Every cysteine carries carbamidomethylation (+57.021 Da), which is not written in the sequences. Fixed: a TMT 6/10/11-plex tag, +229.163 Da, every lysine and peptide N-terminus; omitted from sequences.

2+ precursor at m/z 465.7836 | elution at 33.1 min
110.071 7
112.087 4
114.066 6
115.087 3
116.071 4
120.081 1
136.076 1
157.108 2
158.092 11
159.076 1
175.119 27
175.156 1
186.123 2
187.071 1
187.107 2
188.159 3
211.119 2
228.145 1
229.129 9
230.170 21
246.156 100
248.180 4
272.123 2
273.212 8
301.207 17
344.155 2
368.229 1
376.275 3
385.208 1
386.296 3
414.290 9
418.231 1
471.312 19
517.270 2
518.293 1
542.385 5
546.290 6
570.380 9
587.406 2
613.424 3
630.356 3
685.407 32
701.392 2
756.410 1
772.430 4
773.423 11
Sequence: ALGVDAR, 0.99
Modified residues: only the fixed ones | Calculated mass: 929.5497 Da | Explained intensity: 80% | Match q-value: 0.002
Matched peaks: 175.119 is y_1 | 246.156 is y_2 | 517.270 is y_5 | 630.356 is y_6 | 301.207 is b_1 | 414.290 is b_2 | 471.312 is b_3 | 570.380 is b_4 | 685.407 is b_5 | 157.108 is y_1-H2O | 158.092 is y_1-NH3 | 228.145 is y_2-H2O | 229.129 is y_2-NH3 | 344.155 is y_3-NH3 | 273.212 is a_1 | 386.296 is a_2 | 542.385 is a_4 | 159.076 is int DA-CO | 187.071 is int DA | 272.123 is int GVD | 385.208 is int LGVD | 112.087 is imm R-NH3 | 230.170 is whole tag

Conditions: For digestion, trypsin was used.